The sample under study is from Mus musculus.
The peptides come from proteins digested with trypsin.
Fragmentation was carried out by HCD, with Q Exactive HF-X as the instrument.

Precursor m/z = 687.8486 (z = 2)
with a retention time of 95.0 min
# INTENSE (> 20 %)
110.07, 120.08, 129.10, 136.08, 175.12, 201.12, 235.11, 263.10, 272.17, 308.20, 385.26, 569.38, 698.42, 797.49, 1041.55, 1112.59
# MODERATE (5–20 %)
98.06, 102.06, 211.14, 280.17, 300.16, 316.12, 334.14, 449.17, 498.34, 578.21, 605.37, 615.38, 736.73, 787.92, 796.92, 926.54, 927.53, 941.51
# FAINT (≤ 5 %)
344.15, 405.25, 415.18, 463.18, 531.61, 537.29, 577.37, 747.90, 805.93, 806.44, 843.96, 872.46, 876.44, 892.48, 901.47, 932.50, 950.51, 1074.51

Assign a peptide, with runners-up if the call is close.
DFADEVEAIIPR (0.99)

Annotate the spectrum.
mz,ion
175.12,y1
272.17,y2
385.26,y3
498.34,y4
569.38,y5
698.42,y6
797.49,y7
926.54,y8
1041.55,y9
1112.59,y10
263.10,b2
334.14,b3
449.17,b4
578.21,b5
235.11,a2
211.14,internal IP
300.16,internal VEA
316.12,internal ADE
344.15,internal DEV
463.18,internal FADE
102.06,E immonium
120.08,F immonium

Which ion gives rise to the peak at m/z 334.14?
At m/z 334.14 the ion is b3, which denotes the first 3 residues (DFA), charge 1+.

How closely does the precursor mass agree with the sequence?
Calculated m/z: 687.8486; error: 0.0 ppm.